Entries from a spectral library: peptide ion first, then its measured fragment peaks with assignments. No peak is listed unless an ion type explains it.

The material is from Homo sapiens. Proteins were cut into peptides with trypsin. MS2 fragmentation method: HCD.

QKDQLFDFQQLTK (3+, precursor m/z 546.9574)
	120.082/100.0 immonium F
	129.103/15.7 y1-H2O
	147.114/6.2 y1
	235.110/5.1 internal FD-CO
	244.095/3.8 internal DQ
	248.162/6.9 y2
	263.103/5.0 internal FD
	361.244/5.7 y3
	596.315/7.5 b5-NH3
	600.336/5.9 y5-NH3
	617.364/7.5 y5
	764.430/22.8 y6
	879.459/41.7 y7
	1026.531/7.5 y8
Assignment confidence: 99%